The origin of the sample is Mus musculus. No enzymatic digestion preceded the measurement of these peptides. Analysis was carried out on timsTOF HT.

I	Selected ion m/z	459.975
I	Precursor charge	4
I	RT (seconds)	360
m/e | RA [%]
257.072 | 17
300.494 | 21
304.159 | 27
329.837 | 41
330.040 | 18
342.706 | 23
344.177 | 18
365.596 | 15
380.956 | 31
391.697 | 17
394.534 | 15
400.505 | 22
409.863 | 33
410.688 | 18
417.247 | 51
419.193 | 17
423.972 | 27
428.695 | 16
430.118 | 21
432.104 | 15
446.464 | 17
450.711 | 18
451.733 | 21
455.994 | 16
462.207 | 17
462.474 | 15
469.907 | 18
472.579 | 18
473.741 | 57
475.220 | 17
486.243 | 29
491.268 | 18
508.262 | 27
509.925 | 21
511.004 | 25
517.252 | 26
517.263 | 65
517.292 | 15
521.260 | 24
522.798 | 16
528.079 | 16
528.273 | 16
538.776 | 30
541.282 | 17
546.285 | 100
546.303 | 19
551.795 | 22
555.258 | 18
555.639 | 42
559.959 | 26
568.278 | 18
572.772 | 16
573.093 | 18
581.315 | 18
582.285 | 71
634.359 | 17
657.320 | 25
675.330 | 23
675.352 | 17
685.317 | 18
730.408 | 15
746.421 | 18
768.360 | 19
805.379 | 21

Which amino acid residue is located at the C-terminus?
Residue: glutamate (E).

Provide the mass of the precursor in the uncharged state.
Multiplying (m/z − 1.00728) by 4 gives a neutral mass of 1835.871 Da.

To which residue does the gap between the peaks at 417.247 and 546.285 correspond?
The separation is 129.038, consistent with glutamate (E) at residue mass 129.043.

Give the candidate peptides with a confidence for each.
* ARKMKDTDSEEEIRE (confidence 0.99)

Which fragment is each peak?
304.16 -> y(2), 417.25 -> y(3), 546.29 -> y(4), 675.33 -> y(5), 805.38 -> y(13)^2, 730.41 -> b(6), 473.74 -> b(8)^2, 517.26 -> b(9)^2, 528.27 -> y(4)-H2O, 657.32 -> y(5)-H2O, 508.26 -> b(9)-H2O^2, 572.77 -> b(10)-H2O^2

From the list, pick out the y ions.
y2, y3, y4, y5 and y13.

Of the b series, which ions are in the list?
b6, b8 and b9.